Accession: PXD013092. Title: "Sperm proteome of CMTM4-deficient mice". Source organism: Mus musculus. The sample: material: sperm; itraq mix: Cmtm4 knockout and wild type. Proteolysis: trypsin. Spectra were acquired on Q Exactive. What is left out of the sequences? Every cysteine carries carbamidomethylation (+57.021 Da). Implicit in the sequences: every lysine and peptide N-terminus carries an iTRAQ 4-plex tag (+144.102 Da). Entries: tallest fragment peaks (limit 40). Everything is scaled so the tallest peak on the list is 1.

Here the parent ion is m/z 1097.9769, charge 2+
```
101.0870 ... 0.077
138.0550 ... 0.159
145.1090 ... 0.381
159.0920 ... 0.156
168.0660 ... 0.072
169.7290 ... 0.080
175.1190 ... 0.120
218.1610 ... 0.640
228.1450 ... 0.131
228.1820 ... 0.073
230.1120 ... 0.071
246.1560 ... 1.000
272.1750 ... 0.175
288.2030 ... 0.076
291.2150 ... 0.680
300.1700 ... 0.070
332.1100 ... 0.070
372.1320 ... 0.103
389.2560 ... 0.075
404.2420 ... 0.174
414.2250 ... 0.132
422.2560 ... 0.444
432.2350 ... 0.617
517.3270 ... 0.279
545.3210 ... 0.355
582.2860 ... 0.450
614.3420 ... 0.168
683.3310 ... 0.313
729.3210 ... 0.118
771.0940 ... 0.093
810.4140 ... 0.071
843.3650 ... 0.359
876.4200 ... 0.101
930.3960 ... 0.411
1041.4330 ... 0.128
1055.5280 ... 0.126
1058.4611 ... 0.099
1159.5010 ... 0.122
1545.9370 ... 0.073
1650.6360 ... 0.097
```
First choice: TWISEDCTQSCTCMK
Match confidence: secure, 99%
Other contenders: n/a
Elemental formula: C83[13C]6H143N23[15N]2O31S4 | Calculated mass: 2193.9407 Da | Error: -0.6 ppm | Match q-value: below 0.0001 | Precursor neutral mass: 2193.939 Da
Assigned peaks:
```
101.0870 ... 0.077 = n/a
138.0550 ... 0.159 = n/a
145.1090 ... 0.381 = tag ion
159.0920 ... 0.156 = W immonium
168.0660 ... 0.072 = n/a
169.7290 ... 0.080 = n/a
175.1190 ... 0.120 = n/a
218.1610 ... 0.640 = a1+
228.1450 ... 0.131 = n/a
228.1820 ... 0.073 = n/a
230.1120 ... 0.071 = int. TQ
246.1560 ... 1.000 = b1+
272.1750 ... 0.175 = int. WI-CO
288.2030 ... 0.076 = n/a
291.2150 ... 0.680 = y1+
300.1700 ... 0.070 = int. WI
332.1100 ... 0.070 = int. SED
372.1320 ... 0.103 = n/a
389.2560 ... 0.075 = n/a
404.2420 ... 0.174 = a2+
414.2250 ... 0.132 = b2-H2O+
422.2560 ... 0.444 = y2+
432.2350 ... 0.617 = b2+
517.3270 ... 0.279 = a3+
545.3210 ... 0.355 = b3+
582.2860 ... 0.450 = y3+
614.3420 ... 0.168 = b4-H2O+
683.3310 ... 0.313 = y4+
729.3210 ... 0.118 = n/a
771.0940 ... 0.093 = n/a
810.4140 ... 0.071 = n/a
843.3650 ... 0.359 = y5+
876.4200 ... 0.101 = b6+
930.3960 ... 0.411 = y6+
1041.4330 ... 0.128 = y7-NH3+
1055.5280 ... 0.126 = n/a
1058.4611 ... 0.099 = y7+
1159.5010 ... 0.122 = y8+
1545.9370 ... 0.073 = n/a
1650.6360 ... 0.097 = y12+
```